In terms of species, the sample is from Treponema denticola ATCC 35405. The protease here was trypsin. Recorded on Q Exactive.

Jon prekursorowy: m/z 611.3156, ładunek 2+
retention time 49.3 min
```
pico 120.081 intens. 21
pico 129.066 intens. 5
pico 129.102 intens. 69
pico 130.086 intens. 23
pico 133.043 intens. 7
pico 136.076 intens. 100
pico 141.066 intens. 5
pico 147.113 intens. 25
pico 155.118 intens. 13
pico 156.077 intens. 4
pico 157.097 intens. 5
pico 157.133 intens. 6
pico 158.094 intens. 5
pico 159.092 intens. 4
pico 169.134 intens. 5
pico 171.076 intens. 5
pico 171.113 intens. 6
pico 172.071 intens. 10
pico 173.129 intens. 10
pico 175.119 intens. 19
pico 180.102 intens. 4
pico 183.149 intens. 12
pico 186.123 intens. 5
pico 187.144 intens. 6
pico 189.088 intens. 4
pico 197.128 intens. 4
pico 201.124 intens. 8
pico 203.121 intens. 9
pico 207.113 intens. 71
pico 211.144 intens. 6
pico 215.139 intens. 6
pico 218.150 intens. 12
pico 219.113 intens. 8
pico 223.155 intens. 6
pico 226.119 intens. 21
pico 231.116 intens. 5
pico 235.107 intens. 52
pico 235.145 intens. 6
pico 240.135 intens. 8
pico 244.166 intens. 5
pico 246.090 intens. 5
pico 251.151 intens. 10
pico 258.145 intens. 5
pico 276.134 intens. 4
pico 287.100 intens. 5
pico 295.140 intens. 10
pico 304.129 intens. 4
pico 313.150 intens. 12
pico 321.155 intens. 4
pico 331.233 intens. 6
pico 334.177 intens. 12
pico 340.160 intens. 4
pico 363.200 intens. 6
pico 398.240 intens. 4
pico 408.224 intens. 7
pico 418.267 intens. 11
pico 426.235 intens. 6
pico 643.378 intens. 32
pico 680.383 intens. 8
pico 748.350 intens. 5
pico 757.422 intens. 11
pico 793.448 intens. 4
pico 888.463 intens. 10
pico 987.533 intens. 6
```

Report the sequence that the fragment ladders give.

Given a precursor m/z of 611.3156 and a charge of 2+, the neutral mass equals 1220.617 Da.

y-ion ladder, read starting at the C-terminus, from H2O plus a proton (19.018):
y1 147.113: +128.095 = K
y2 218.150: +71.037 = A
y3 331.233: +113.083 = L/I
y4 418.267: +87.034 = S
y6 643.378: +225.111 = a gap consistent with P + Q
y7 757.422: +114.044 = N
y8 888.463: +131.041 = M
y9 987.533: +99.070 = V
Delta mass, final y ion to intact peptide (MH+): 234.09 = a gap consistent with A + Y, or F + S

The b ions, taken from the N-terminus, build up from a proton (1.007):
b2 235.107: +234.100 = a gap consistent with A + Y, or F + S, or H + P
b3 334.177: +99.070 = V

From these steps alone: [234.100 Da]VMN[225.111 Da]SLAK. L stands for leucine or isoleucine, which have the same mass.

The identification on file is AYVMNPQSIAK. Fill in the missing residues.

AY accounts for the 234.100 gap (calc. 234.100).
PQ accounts for the 225.111 gap (calc. 225.111).
The peptide's calculated mass is 1220.622 Da.

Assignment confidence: confident, 99%
Identified fragments: [(129.102, "y1-H2O"), (130.086, "y1-NH3"), (136.076, "immonium Y"), (147.113, "y1"), (201.124, "y2-NH3"), (203.121, "int(VM-CO)"), (207.113, "a2"), (218.150, "y2"), (226.119, "int(PQ)"), (231.116, "int(VM)"), (235.107, "b2"), (246.090, "int(MN)"), (295.140, "int(PQS-H2O)"), (313.150, "int(PQS)"), (331.233, "y3"), (334.177, "b3"), (340.160, "int(NPQ)"), (418.267, "y4"), (426.235, "int(PQSI)"), (643.378, "y6"), (757.422, "y7"), (888.463, "y8"), (987.533, "y9")]